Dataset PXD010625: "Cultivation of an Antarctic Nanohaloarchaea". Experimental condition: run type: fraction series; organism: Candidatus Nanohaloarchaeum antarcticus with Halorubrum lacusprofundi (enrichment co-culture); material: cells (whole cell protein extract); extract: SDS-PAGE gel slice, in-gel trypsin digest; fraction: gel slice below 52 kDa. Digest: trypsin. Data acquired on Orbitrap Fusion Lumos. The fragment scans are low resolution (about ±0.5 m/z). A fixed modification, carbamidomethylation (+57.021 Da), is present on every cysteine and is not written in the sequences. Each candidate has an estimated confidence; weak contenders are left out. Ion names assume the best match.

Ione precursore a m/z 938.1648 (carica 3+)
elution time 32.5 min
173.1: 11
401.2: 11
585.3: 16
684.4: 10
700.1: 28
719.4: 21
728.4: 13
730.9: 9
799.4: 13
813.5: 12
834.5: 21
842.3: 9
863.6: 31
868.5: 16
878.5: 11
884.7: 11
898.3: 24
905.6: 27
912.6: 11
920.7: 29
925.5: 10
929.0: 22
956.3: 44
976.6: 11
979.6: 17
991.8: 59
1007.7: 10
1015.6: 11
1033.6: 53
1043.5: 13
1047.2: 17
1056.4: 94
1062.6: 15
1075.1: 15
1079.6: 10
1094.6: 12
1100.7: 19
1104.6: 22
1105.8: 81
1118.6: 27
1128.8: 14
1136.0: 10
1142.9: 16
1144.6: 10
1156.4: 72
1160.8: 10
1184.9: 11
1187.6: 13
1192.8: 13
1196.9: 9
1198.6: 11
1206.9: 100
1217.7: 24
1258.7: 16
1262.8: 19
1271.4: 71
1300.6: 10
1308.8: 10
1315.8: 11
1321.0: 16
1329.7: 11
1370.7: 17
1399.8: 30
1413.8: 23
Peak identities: 719.4 y7 | 834.5 y8 +D | 905.6 y9 +A | 976.6 y10 +A | 1033.6 y11 +G | 1104.6 y12 +A | 1217.7 y13 +I | 1413.8 y15 +PV | 863.6 y18++ +GRV | 920.7 y19++ +N | 956.3 y20++ +A | 991.8 y21++ +A | 1056.4 y22++ +E | 1105.8 y23++ +V | 1156.4 y24++ +T | 1206.9 y25++ +T | 1271.4 y26++ +E | 1321.0 y27++ +V | 173.1 b2 +TA | 401.2 b4 +VE | 1144.6 b12 | 1300.6 b13 +R | 1399.8 b14 +V | 585.3 b6-H2O | 684.4 b7-H2O | 813.5 b8-H2O
Potential peptides:
#1 TAVETTVEAANGRVPVIAGAADTTVSGVR [99%]
PTMs: none; Chemical formula: C118H202N36O43; Theoretical neutral mass: 2811.4726 Da; Mass error: -0.0 ppm; Share of listed intensity explained: 63%; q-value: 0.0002; Observed mass: 2811.473 Da; Order taken from the database: T1-A2, P15-V16, T23-R29